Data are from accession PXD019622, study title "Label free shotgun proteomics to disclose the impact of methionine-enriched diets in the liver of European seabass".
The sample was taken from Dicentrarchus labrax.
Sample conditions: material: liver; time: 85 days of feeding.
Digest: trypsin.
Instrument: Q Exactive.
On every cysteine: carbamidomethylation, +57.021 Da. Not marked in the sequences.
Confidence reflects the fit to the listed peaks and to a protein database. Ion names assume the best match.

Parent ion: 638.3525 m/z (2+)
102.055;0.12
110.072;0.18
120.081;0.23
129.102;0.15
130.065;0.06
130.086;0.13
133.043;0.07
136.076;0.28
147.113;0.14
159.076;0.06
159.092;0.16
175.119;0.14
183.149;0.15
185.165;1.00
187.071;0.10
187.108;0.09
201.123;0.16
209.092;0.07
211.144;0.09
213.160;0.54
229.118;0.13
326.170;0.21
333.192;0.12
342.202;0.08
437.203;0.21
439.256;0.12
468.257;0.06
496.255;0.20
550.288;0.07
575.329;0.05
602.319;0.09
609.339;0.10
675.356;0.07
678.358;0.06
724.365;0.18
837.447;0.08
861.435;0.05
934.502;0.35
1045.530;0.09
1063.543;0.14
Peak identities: 185.165 -> a2; 213.160 -> b2; 934.502 -> y7; 136.076 -> immonium Y; 326.170 -> internal VEP; 496.255 -> y3; 724.365 -> y5; 201.123 -> internal VE-CO; 159.092 -> immonium W; 129.102 -> y1-H2O; 183.149 -> internal PI-CO; 147.113 -> y1; 1063.543 -> y8; 229.118 -> internal VE; 130.086 -> y1-NH3; 102.055 -> immonium E; 333.192 -> y2; 439.256 -> b4; 609.339 -> y4; 211.144 -> internal PI; 1045.530 -> y8-H2O; 602.319 -> internal PIDLY; 837.447 -> y6; 342.202 -> b3
Match: IVEPIDLYWK (prob. 99%)
Modified residues: none
Calculated monoisotopic mass: 1274.6911 Da
Mass error: -0.5 ppm
From protein: Methanethiol oxidase (selenbp1, A0A8C4DN00)
Residues: 136-145
Precursor neutral mass: 1274.690 Da
Order taken from the database: I1-V2